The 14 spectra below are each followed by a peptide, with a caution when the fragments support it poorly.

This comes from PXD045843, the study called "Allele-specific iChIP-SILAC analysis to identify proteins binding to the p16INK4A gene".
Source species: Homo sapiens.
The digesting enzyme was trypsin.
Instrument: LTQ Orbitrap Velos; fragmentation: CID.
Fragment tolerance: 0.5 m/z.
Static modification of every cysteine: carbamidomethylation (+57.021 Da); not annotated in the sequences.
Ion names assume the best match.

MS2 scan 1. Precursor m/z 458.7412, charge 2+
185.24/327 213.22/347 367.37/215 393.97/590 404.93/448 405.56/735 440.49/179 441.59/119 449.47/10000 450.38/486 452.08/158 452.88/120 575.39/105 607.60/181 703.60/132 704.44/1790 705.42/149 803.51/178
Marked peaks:
704.44	y6
213.22	b2
185.24	a2
449.47	parent-18(2+)
705.42	y6 13C
Match: IVEM(ox)STSK(+6)
Assignment confidence: about even, 40%
Precursor neutral mass: 915.468 Da

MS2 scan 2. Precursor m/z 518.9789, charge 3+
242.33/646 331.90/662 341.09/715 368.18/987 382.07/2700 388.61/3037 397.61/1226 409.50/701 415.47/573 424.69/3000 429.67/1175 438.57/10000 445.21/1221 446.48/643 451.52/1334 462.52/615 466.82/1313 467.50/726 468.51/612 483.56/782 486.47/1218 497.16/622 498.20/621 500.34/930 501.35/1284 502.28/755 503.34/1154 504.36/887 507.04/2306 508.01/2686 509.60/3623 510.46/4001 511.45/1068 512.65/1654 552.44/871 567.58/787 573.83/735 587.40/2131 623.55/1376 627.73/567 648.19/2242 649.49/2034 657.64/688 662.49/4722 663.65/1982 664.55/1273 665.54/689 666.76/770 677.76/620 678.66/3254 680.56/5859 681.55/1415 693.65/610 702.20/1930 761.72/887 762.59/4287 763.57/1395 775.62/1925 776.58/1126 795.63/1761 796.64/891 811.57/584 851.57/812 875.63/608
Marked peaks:
409.50	y4
623.55	y6
680.56	y7
341.09	y7(2+)
397.61	y8(2+)
649.49	b6
762.59	b7
382.07	b7(2+)
875.63	b8
438.57	b8(2+)
466.82	b9(2+)
666.76	b13(2+)
446.48	b4-17
503.34	b5-17
702.20	b14(2+) or y14-18(2+)
681.55	y7 13C
763.57	b7 13C
Match: K(+6)QSLGELIGTLNAAK(+6)
Assignment confidence: almost certain, 98%
Calculated monoisotopic mass: 1553.9180 Da
Precursor neutral mass: 1553.915 Da

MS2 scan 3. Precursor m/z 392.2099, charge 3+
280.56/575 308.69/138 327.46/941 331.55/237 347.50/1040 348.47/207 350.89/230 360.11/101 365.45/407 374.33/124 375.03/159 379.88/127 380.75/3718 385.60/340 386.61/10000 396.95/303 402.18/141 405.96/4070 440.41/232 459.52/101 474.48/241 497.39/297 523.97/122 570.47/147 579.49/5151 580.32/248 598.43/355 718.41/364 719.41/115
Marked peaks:
327.46	y3
440.41	y4
497.39	y5
598.43	y6
405.96	y8(2+)
474.48	y9(2+)
365.45	b3
396.95	y8-18(2+)
718.41	b7-17
386.61	parent-18(3+)
719.41	b7-17 13C
Match: QVHPDTGISSK(+6)
Assignment confidence: almost certain, 99%
Calculated monoisotopic mass: 1173.6085 Da
Precursor neutral mass: 1173.608 Da

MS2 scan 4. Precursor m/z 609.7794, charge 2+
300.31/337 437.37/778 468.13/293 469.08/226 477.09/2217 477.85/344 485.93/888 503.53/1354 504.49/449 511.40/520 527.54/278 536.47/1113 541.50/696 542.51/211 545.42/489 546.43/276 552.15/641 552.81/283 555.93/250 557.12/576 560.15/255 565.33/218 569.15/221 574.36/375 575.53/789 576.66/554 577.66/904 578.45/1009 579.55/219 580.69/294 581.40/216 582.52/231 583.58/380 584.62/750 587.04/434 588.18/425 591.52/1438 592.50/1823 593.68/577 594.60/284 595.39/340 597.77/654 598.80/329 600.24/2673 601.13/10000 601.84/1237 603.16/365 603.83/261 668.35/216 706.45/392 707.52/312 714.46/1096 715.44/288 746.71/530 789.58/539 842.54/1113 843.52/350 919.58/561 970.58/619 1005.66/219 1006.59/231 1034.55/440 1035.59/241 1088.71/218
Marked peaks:
300.31	y2
437.37	y3
714.46	y5
842.54	y6
970.58	y7
485.93	y7(2+)
536.47	y8(2+)
919.58	b7
1034.55	b8
477.09	y7-18(2+)
1006.59	a8
601.13	parent-18(2+)
715.44	y5 13C
843.52	y6 13C
1035.59	b8 13C
Match: FTQQNYHDR(+10)
Assignment confidence: almost certain, 99%
Calculated monoisotopic mass: 1217.5453 Da
Precursor neutral mass: 1217.544 Da

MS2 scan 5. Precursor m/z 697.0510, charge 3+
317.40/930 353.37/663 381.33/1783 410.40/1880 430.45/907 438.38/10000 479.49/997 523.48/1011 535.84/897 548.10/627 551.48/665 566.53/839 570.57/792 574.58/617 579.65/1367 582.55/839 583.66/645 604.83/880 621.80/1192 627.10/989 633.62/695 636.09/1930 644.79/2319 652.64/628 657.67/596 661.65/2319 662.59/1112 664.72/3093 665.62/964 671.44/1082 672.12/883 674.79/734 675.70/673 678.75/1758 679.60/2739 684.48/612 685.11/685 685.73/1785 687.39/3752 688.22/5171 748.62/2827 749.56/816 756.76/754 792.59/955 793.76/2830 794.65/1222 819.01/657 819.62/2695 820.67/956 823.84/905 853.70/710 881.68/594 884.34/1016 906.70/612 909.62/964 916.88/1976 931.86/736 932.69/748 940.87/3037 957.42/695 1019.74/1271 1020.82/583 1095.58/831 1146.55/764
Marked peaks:
574.58	y5
661.65	y6
748.62	y7
819.62	y8
932.69	y9
1019.74	y10
688.22	y13(2+)
756.76	y14(2+)
823.84	y15(2+)
916.88	y17(2+)
644.79	y18(3+)
479.49	b9(2+)
535.84	b10(2+)
579.65	b11(2+)
636.09	b12(2+)
671.44	b13(2+)
884.34	b17(2+)
940.87	b18(2+)
570.57	b11-18(2+)
627.10	b12-18(2+)
931.86	b18-18(2+)
410.40	y8(2+) or y12-18(3+)
662.59	y6 13C
749.56	y7 13C
820.67	y8 13C
1020.82	y10 13C
Match: SAVADK(+6)HELLSLASSNHLGK(+6)
Assignment confidence: almost certain, 99%
Calculated monoisotopic mass: 2088.1366 Da
Precursor neutral mass: 2088.131 Da

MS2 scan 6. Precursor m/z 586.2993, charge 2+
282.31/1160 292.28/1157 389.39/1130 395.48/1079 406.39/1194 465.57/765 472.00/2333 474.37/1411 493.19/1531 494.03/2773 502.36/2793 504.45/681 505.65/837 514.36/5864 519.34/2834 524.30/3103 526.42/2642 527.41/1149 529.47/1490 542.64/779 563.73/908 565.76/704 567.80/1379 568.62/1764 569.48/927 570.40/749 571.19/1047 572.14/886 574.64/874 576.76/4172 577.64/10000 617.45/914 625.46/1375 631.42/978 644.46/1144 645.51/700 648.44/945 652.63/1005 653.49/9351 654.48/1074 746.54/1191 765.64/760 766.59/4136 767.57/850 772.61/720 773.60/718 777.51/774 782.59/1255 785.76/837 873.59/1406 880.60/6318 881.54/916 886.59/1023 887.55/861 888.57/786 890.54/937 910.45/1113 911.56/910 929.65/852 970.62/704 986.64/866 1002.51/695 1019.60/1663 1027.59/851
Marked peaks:
282.31	y2
395.48	y3
524.30	y4
653.49	y5
766.59	y6
880.60	y7
1027.59	y8
514.36	y8(2+)
292.28	b3
406.39	b4
519.34	b5
648.44	b6
777.51	b7
890.54	b8
1019.60	b9
502.36	b5-17
631.42	b6-17
873.59	b8-17
1002.51	b9-17
577.64	parent-18(2+)
654.48	y5 13C
767.57	y6 13C
881.54	y7 13C
Match: SGFNLEELEK(+6)
Assignment confidence: almost certain, 99%
Calculated monoisotopic mass: 1170.5864 Da
Precursor neutral mass: 1170.584 Da

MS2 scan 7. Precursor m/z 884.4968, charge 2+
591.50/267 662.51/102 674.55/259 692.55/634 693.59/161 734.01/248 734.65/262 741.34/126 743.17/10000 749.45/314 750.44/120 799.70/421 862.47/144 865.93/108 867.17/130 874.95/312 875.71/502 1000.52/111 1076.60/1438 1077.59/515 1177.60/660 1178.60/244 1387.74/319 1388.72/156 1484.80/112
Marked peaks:
1076.60	y9
1177.60	y10
1387.74	y12
743.17	y13(2+)
799.70	y14(2+)
591.50	b6
692.55	b7
734.01	y13-18(2+)
674.55	b7-18
875.71	parent-18(2+)
693.59	b7 13C
1077.59	y9 13C
1178.60	y10 13C
1388.72	y12 13C
Match: LGLPPLTPEQQEALQK(+6)
Assignment confidence: highly likely, 90%
Calculated monoisotopic mass: 1766.9874 Da
Precursor neutral mass: 1766.979 Da

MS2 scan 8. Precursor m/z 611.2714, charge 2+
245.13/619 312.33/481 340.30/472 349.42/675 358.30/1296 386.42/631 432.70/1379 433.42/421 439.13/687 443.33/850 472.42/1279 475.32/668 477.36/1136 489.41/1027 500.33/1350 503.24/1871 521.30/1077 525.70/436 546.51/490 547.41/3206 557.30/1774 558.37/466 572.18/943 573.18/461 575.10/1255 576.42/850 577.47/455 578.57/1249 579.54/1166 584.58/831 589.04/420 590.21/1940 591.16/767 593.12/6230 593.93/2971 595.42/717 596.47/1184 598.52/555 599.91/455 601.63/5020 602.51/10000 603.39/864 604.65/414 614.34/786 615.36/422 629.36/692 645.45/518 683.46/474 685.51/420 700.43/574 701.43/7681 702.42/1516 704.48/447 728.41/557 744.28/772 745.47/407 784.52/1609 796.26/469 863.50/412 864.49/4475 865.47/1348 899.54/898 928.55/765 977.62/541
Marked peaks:
386.42	y4
443.33	y5
500.33	y6
557.30	y7
614.34	y8
701.43	y9
864.49	y10
432.70	y10(2+)
977.62	y11
489.41	y11(2+)
245.13	b2
358.30	b3
521.30	b4
312.33	y3-17
683.46	y9-18
340.30	b3-18
503.24	b4-18
602.51	parent-18(2+)
558.37	y7 13C
615.36	y8 13C
702.42	y9 13C
865.47	y10 13C
Match: EDIYSGGGGGGSR(+10)
Assignment confidence: almost certain, 99%
Calculated monoisotopic mass: 1220.5297 Da
Precursor neutral mass: 1220.528 Da

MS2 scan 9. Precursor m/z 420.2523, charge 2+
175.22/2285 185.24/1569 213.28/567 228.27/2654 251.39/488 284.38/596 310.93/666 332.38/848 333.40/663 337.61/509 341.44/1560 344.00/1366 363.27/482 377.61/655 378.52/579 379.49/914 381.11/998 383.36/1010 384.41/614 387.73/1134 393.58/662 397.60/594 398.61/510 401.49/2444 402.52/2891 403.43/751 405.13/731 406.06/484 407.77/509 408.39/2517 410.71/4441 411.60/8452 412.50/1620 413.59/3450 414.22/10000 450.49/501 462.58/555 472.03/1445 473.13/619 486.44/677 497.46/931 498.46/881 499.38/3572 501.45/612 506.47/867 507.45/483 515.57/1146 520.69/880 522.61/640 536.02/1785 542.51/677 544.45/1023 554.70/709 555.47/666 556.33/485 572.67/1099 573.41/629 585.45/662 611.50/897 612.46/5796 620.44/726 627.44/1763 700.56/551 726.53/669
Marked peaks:
185.24	y1
284.38	y2
499.38	y4
612.46	y5
726.53	y6
228.27	b2
341.44	b3
627.44	a6
411.60	parent-18(2+)
Match: LNLSQVR(+10)
Assignment confidence: almost certain, 99%
Calculated monoisotopic mass: 838.4900 Da
Precursor neutral mass: 838.490 Da

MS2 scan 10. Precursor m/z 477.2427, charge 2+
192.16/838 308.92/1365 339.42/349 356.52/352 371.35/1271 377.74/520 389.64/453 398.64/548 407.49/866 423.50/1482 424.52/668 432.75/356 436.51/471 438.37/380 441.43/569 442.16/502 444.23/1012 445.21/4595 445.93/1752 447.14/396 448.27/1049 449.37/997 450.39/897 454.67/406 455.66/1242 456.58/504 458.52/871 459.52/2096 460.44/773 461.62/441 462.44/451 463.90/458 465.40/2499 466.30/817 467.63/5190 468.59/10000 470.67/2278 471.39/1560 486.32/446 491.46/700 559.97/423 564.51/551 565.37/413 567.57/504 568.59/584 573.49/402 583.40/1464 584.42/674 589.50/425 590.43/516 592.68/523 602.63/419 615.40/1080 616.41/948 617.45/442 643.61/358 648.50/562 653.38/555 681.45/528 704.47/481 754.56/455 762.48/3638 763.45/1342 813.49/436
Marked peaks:
371.35	y3
486.32	y4
615.40	y5
762.48	y6
192.16	b2
339.42	b3
583.40	b5
468.59	parent-18(2+)
584.42	b5 13C
763.45	y6 13C
Match: GK(+6)FEDM(ox)AK(+6)
Assignment confidence: highly likely, 95%
Calculated monoisotopic mass: 952.4727 Da
Precursor neutral mass: 952.471 Da

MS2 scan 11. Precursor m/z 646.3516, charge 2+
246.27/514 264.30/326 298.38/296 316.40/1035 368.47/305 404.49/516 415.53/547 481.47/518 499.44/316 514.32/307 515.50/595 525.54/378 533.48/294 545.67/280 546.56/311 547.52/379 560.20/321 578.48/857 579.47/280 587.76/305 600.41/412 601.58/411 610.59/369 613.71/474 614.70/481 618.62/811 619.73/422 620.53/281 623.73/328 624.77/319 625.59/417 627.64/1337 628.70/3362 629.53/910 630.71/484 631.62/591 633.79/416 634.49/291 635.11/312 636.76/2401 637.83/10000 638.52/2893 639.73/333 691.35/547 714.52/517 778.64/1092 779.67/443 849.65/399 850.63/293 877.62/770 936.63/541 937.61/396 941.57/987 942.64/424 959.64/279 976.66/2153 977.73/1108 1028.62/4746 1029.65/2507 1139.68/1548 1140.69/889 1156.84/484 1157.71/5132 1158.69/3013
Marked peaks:
316.40	y2
415.53	y3
578.48	y4
778.64	y6
941.57	y7
1028.62	y8
1157.71	y9
264.30	b2
514.32	b4
714.52	b6
877.62	b7
976.66	b8
1139.68	b9
298.38	y2-18
246.27	b2-18
959.64	b8-17
637.83	parent-18(2+)
779.67	y6 13C
942.64	y7 13C
977.73	b8 13C
1029.65	y8 13C
1140.69	b9 13C
1158.69	y9 13C
Match: K(+6)ESYSIYVYK(+6)
Assignment confidence: almost certain, 99%
Calculated monoisotopic mass: 1290.6899 Da
Precursor neutral mass: 1290.689 Da

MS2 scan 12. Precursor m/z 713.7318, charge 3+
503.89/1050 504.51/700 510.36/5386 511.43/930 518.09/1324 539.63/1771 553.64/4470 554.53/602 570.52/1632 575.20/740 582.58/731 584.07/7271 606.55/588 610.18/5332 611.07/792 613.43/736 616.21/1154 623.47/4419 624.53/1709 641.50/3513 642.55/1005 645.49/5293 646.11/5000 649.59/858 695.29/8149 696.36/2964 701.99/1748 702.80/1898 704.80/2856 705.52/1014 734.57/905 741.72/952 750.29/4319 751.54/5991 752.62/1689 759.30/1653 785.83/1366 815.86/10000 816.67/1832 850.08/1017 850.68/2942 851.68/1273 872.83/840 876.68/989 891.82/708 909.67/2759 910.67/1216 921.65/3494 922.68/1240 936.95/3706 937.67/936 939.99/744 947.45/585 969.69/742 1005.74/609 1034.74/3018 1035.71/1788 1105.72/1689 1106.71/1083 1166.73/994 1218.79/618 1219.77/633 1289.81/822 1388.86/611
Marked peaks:
510.36	y4
623.47	y5
751.54	y6
850.68	y7
921.65	y8
1034.74	y9
518.09	y9(2+)
616.21	y11(2+)
750.29	y14(2+)
785.83	y15(2+)
570.52	b6
641.50	b7
909.67	b10
503.89	b11(2+)
1105.72	b12
553.64	b12(2+)
1218.79	b13
610.18	b13(2+)
1289.81	b14
645.49	b14(2+)
1388.86	b15
695.29	b15(2+)
759.30	b16(2+)
815.86	b17(2+)
872.83	b18(2+)
936.95	b19(2+)
734.57	y6-17
613.43	a7
511.43	y4 13C
624.53	y5 13C
642.55	b7 13C
752.62	y6 13C
851.68	y7 13C
910.67	b10 13C
922.68	y8 13C
1035.71	y9 13C
1106.71	b12 13C
Match: LGGLTQAPGNPVLAVQINQDK(+6)
Assignment confidence: highly likely, 90%
Calculated monoisotopic mass: 2138.1791 Da
Precursor neutral mass: 2138.174 Da

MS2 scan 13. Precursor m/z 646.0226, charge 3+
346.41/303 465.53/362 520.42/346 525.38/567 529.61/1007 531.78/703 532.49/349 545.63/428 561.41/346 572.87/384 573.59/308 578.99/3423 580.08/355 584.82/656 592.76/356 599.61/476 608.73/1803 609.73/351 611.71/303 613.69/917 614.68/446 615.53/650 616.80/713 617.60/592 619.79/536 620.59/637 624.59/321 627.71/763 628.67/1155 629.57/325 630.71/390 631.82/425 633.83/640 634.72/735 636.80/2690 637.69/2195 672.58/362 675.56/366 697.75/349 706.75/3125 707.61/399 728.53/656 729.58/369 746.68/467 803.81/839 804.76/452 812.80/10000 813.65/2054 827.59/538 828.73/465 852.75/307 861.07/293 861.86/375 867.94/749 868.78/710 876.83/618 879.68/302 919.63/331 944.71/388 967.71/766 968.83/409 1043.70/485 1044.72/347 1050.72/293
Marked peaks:
529.61	y9(2+)
608.73	y11(2+)
706.75	y13(2+)
812.80	y15(2+)
803.81	y15-18(2+) or y15-17(2+)
Match: SPQPDPVGTPTIFK(+6)PQSK(+6)
Assignment confidence: almost certain, 99%
Calculated monoisotopic mass: 1935.0504 Da
Precursor neutral mass: 1935.046 Da

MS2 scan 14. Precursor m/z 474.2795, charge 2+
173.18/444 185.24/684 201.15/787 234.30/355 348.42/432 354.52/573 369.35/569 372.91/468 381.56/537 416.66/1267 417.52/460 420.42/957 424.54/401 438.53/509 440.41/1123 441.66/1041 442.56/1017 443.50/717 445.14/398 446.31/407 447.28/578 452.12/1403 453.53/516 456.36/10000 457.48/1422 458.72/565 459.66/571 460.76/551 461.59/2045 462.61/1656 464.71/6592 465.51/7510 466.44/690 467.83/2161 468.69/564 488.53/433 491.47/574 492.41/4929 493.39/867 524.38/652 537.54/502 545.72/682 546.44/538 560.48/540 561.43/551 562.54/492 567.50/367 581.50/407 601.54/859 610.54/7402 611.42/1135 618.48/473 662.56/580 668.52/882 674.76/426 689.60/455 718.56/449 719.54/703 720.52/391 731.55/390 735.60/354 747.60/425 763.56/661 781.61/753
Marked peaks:
185.24	y1
456.36	y4
668.52	y6
781.61	y7
492.41	b4
662.56	b6
465.51	parent-18(2+)
457.48	y4 13C
493.39	b4 13C
Match: R(+10)LPDGLTR(+10)
Assignment confidence: highly likely, 95%
Calculated monoisotopic mass: 946.5463 Da
Precursor neutral mass: 946.544 Da